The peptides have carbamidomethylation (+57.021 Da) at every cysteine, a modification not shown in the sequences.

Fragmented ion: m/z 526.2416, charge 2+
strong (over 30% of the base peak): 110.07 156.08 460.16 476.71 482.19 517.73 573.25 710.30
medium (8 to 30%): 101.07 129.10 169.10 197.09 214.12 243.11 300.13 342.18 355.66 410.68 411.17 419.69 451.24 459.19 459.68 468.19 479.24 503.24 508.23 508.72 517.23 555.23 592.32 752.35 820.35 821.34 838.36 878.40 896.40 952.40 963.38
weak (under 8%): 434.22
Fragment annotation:
ion	m/z
y1	156.08
y2	243.11
y3	300.13
y4	460.16
y5	573.25
y6	710.30
y6++	355.66
y7	838.36
y7++	419.69
y8	952.40
y8++	476.71
b2	214.12
b3	342.18
b4	479.24
b5	592.32
b6	752.35
b8	896.40
y5-H2O	555.23
y7-H2O	820.35
y7-NH3	821.34
y7-H2O++	410.68
y7-NH3++	411.17
y8-NH3++	468.19
b2-NH3	197.09
b8-H2O	878.40
a4	451.24
prec-H2O++	517.23
prec-NH3++	517.73
immonium Q	101.07
immonium H	110.07
Call: VNQHLCGSH, 0.99
Elemental formula: C42H66N16O14S
Error: +2.0 ppm
Explained intensity: 85%
Backbone bonds with an ion: 8 of 8
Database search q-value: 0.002
Neutral mass: 1050.469 Da
Residues whose order the peaks leave open: none

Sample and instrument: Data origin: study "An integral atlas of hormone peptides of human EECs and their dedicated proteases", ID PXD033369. Organism of origin: Homo sapiens. The sample: genotype: wild type. No protease step here; the peptides were measured undigested. Instrument used: Orbitrap Exploris 480.